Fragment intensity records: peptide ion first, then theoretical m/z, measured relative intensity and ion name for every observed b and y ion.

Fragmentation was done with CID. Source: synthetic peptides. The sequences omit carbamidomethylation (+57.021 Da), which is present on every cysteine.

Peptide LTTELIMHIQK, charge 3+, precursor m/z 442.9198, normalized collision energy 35
138.089  0.1% <y2++>
147.113  0.7% <y1+>
215.139  17.8% <b2+>
263.161  0.6% <y4++>
275.171  0.4% <y2+>
316.187  0.2% <b3+>
328.681  1.7% <y5++>
385.223  2.6% <y6++>
388.255  1.8% <y3+>
470.252  0.1% <b8++>
506.286  6.1% <y8++>
525.314  3.1% <y4+>
556.810  100.0% <y9++>
558.313  1.6% <b5+>
590.823  2.4% <b10++>
607.334  44.5% <y10++>
656.355  4.0% <y5+>
671.397  0.7% <b6+>
769.439  1.0% <y6+>
802.438  0.1% <b7+>
882.523  0.9% <y7+>
939.497  0.2% <b8+>
1011.566  0.1% <y8+>
1052.581  0.1% <b9+>

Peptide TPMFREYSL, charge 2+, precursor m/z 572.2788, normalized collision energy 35
199.108  10.2% <b2+>
219.134  15.6% <y2+>
317.163  0.2% <b5++>
330.148  4.9% <b3+>
334.174  0.4% <y5++>
382.197  2.4% <y3+>
407.708  2.2% <y6++>
463.215  11.4% <b7++>
473.229  29.6% <y7++>
477.217  5.0% <b4+>
506.731  100.0% <b8++>
511.240  1.6% <y4+>
521.755  85.3% <y8++>
633.318  5.6% <b5+>
667.341  16.6% <y5+>
762.360  7.1% <b6+>
814.409  35.5% <y6+>
925.424  33.8% <b7+>
945.450  33.4% <y7+>
1012.456  11.7% <b8+>
1042.503  3.0% <y8+>

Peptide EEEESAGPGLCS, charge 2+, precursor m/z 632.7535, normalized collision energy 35
259.092  5.0% <b2+>
266.081  7.7% <y2+>
379.165  0.8% <y3+>
388.135  4.0% <b3+>
436.186  0.7% <y4+>
517.178  32.1% <b4+>
533.239  20.2% <y5+>
590.260  100.0% <y6+>
604.210  24.5% <b5+>
661.297  25.1% <y7+>
675.247  75.6% <b6+>
732.268  14.0% <b7+>
748.329  42.9% <y8+>
829.321  1.2% <b8+>
877.372  5.1% <y9+>
886.342  2.8% <b9+>
999.427  19.6% <b10+>
1006.415  0.3% <y10+>
1135.457  0.2% <y11+>
1159.457  1.5% <b11+>

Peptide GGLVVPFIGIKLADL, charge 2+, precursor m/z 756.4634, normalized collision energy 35
228.134  3.2% <b3+>
247.129  2.1% <y2+>
318.166  0.7% <y3+>
327.203  14.4% <b4+>
365.229  0.7% <y7++>
421.771  0.4% <y8++>
426.271  24.7% <b5+>
431.250  3.3% <y4+>
495.305  0.9% <y9++>
523.324  2.8% <b6+>
541.342  2.4% <b11++>
543.832  3.9% <y10++>
559.345  14.9% <y5+>
593.366  3.6% <y11++>
597.884  10.9% <b12++>
633.403  32.1% <b13++>
670.392  5.9% <b7+>
672.429  7.6% <y6+>
690.916  50.7% <b14++>
699.442  25.0% <y13++>
727.953  68.5% <y14++>
729.451  16.6% <y7+>
783.476  14.1% <b8+>
840.498  6.1% <b9+>
842.535  9.5% <y8+>
953.582  11.8% <b10+>
989.603  1.0% <y9+>
1081.677  3.6% <b11+>
1086.656  100.0% <y10+>
1185.724  12.9% <y11+>
1194.761  4.9% <b12+>
1265.798  7.2% <b13+>
1284.793  2.1% <y12+>
1380.825  0.2% <b14+>